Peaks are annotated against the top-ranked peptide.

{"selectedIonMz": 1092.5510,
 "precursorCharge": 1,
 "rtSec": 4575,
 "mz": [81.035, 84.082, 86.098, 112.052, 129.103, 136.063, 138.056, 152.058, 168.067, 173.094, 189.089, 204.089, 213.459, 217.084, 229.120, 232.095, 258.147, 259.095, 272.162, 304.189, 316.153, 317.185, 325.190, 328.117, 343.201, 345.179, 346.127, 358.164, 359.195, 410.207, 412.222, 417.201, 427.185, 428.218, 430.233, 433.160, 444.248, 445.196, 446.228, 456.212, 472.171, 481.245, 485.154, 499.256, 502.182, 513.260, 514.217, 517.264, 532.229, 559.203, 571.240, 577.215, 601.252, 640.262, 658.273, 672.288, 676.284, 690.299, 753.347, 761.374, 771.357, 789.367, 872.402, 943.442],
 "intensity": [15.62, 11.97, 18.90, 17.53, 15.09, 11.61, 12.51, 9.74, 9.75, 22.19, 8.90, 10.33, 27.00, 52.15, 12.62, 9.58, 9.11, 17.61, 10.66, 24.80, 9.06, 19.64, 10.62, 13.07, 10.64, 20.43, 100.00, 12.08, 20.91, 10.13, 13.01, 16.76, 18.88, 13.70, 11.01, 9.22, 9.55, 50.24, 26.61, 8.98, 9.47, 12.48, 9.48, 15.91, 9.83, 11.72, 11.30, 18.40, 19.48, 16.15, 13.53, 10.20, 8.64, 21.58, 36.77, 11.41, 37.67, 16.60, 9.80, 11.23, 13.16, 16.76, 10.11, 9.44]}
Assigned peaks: y3 304.189, b2 217.084, b3 346.127, b4 445.196, b5 532.229, b7 676.284, b8 789.367, b5-H2O 514.217, b6-H2O 601.252, b7-H2O 658.273, b8-H2O 771.357, b9-H2O 872.402, b10-H2O 943.442, a2 189.089, a4 417.201, a8 761.374, SSG internal 232.095, SGI internal 258.147, GIT internal 272.162, EVS internal 316.153, GITA internal 343.201, SSGI internal 345.179, EEV internal 358.164, SGIT internal 359.195, Imm-L/I 86.098
Possible peptides:
1) SEEVSSGITAL, confident, 99%
Calculated mass: 1091.5346 Da
Precursor error: +8.3 ppm
Protein match: Sterol regulatory element-binding protein cleavage-activating protein (SCAP, Q12770)
Species: Homo sapiens

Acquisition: Sample origin: Homo sapiens. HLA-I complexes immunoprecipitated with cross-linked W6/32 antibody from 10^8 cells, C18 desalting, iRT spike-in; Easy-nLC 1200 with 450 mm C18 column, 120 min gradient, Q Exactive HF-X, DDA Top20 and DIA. Conditions of this sample: strain: HAP1; material: cultured cells; extract: HLA class I immunopeptides (W6/32 immunoprecipitation). There was no protease digestion in this experiment. For these spectra the fragmentation method was HCD.